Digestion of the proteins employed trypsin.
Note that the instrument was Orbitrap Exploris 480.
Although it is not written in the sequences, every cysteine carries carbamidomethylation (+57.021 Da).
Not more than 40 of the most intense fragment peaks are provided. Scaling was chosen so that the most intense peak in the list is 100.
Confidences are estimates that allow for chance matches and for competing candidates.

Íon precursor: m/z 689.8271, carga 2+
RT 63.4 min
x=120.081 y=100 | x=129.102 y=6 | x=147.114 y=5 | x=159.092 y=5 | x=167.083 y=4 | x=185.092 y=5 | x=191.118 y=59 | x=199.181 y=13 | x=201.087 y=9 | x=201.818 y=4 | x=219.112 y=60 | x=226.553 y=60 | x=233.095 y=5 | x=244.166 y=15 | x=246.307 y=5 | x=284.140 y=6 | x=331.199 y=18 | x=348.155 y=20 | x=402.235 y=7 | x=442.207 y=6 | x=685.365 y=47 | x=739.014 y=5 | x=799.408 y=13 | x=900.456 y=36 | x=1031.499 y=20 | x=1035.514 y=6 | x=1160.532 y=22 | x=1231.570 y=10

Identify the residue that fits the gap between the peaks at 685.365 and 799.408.
The observed gap, 114.043, agrees with the residue mass of asparagine (N), 114.043.

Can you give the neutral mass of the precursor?
Using (m/z − 1.00728) × 2, the mass is 1377.640 Da.

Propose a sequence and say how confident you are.
FAEMTNPWASPK
Estimated probability: 99%

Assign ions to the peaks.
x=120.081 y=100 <immonium F> | x=129.102 y=6 <y(1)-H2O+> | x=147.114 y=5 <y(1)+> | x=159.092 y=5 <immonium W> | x=167.083 y=4 <internal SP-H2O> | x=185.092 y=5 <internal SP> | x=191.118 y=59 <a(2)+> | x=199.181 y=13 <?> | x=201.087 y=9 <internal AE> | x=201.818 y=4 <?> | x=219.112 y=60 <b(2)+> | x=226.553 y=60 <?> | x=233.095 y=5 <internal MT> | x=244.166 y=15 <y(2)+> | x=246.307 y=5 <?> | x=284.140 y=6 <internal PW> | x=331.199 y=18 <y(3)+> | x=348.155 y=20 <b(3)+> | x=402.235 y=7 <y(4)+> | x=442.207 y=6 <internal PWAS> | x=685.365 y=47 <y(6)+> | x=739.014 y=5 <?> | x=799.408 y=13 <y(7)+> | x=900.456 y=36 <y(8)+> | x=1031.499 y=20 <y(9)+> | x=1035.514 y=6 <?> | x=1160.532 y=22 <y(10)+> | x=1231.570 y=10 <y(11)+>

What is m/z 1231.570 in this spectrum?
m/z 1231.570 corresponds to y(11)+, i.e. the last 11 residues (AEMTNPWASPK), charge 1+.